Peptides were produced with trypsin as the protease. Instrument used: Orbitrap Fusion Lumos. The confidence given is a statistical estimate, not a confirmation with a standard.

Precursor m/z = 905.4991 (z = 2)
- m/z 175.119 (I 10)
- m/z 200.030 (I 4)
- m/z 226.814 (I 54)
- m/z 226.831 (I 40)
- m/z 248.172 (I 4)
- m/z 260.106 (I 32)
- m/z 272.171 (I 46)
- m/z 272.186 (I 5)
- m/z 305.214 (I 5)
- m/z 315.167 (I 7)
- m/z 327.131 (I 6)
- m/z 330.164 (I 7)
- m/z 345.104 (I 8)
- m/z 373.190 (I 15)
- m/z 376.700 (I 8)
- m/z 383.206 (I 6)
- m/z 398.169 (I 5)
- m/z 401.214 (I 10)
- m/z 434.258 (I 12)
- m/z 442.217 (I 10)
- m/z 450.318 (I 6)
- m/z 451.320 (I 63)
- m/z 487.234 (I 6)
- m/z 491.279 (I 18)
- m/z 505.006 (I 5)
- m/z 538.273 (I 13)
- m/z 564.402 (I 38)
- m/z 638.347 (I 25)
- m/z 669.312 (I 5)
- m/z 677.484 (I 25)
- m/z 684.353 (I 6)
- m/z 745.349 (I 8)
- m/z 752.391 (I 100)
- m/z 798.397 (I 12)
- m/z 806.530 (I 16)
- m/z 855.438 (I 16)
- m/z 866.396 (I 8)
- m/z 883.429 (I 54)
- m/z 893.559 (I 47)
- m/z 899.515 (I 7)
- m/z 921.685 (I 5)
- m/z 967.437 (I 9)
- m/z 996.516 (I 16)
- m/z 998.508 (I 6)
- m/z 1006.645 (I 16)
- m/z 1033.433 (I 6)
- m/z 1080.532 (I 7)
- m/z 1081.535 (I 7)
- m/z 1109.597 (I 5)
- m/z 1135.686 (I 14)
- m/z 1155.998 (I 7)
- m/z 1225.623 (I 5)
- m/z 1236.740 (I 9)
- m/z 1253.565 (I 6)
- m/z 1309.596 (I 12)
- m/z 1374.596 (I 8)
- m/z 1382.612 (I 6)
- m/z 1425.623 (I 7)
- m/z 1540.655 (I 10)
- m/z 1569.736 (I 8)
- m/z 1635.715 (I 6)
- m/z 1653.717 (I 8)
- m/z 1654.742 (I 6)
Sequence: MQLNSTEISELIK(tmtpro) - confident
Elemental formula: C72[13C]7H137N17[15N]2O26S
Share of listed intensity explained: 31%
Bonds covered: 11 of 12
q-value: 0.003
Precursor neutral mass: 1808.984 Da
Order not shown by the fragments: M1-Q2
Fragment matches: 260.106 b2 | 305.214 tag ion | 315.167 internal-LNS | 330.164 internal-EIS | 373.190 b3 | 451.320 y1 | 487.234 b4 | 564.402 y2 | 677.484 y3 | 806.530 y4 | 893.559 y5 | 1006.645 y6 | 1135.686 y7 | 1236.740 y8